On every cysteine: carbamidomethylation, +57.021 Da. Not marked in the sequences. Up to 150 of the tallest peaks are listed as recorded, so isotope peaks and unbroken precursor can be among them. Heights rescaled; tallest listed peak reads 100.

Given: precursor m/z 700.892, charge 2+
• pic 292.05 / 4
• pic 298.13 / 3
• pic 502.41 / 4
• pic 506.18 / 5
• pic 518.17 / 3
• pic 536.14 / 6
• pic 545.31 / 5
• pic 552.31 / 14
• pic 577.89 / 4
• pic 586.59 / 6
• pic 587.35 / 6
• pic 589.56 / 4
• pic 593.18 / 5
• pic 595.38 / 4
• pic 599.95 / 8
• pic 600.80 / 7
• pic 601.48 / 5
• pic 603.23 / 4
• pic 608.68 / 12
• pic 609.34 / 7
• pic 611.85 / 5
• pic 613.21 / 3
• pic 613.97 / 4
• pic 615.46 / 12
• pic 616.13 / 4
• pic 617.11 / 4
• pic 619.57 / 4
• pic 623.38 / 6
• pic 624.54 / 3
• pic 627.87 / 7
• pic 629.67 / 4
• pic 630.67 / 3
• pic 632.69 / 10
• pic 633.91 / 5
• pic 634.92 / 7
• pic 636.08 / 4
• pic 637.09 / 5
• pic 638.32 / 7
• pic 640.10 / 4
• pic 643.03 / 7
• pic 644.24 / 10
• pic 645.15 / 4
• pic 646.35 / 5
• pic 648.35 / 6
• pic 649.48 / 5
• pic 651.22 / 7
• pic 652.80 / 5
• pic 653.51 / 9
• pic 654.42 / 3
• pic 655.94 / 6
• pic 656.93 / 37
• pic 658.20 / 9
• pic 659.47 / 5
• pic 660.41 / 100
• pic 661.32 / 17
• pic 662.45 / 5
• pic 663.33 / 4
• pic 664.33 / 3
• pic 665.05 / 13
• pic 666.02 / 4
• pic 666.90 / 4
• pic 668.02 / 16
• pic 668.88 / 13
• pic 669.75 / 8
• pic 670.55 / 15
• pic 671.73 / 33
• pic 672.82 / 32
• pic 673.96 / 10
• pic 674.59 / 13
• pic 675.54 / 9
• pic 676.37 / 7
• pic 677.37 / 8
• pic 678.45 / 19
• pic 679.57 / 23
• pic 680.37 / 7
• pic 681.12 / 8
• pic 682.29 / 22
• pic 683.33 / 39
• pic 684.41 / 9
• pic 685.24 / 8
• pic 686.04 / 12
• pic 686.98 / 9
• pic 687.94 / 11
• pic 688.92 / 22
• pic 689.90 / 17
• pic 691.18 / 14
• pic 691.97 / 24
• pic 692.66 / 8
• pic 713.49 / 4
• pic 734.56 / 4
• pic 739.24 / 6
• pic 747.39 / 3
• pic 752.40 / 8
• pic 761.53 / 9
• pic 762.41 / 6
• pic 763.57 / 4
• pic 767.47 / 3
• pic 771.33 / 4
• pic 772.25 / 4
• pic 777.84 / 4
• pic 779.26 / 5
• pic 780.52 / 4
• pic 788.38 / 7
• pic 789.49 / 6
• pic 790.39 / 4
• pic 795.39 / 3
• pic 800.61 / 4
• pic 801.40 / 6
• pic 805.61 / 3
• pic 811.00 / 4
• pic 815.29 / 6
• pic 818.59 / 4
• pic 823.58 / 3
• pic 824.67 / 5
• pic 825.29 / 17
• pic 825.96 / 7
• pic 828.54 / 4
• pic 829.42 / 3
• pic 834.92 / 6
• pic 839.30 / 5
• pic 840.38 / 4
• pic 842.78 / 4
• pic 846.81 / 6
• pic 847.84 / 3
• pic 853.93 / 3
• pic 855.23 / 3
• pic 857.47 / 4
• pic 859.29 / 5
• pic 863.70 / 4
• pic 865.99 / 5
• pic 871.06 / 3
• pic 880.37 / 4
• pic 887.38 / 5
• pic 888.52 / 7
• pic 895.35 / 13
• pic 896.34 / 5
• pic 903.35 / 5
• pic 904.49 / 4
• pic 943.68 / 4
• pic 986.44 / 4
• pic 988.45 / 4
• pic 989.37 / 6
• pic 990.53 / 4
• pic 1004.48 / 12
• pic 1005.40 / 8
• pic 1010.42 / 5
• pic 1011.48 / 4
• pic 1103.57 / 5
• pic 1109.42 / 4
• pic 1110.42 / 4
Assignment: ALLVTDQDEKLR (high)
Elemental formula: C60H105N17O21
Calculated mass: 1399.7671 Da
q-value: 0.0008
Protein match: Ubiquitin carboxyl-terminal hydrolase 8 (Usp8, Q80U87)
Position in protein: 362-373
Measured neutral mass: 1399.769 Da
Order taken from the database: A1-L3, T5-D6, E9-R12
Fragment annotation:
* 298.13 = b(3)
* 545.31 = y(4)
* 552.31 = y(9) 2+
* 595.38 = b(6)-H2O
* 660.41 = y(5)
* 661.32 = y(5) isotope
* 691.97 = precursor-H2O 2+
* 788.38 = y(6)
* 1004.48 = y(8)
* 1005.40 = y(8) isotope
* 1103.57 = y(9)

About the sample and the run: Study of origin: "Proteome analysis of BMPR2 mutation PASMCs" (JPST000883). Sample species: Mus musculus. Recorded for this sample: material: pulmonary artery smooth muscle cells; genotype: BMPR2 mutant, PERK conditional knockout; treatment: hypoxia. Protein digestion was performed with trypsin. Analysis was carried out on Orbitrap Fusion ETD. Expect fragment mass errors of up to 0.5 m/z.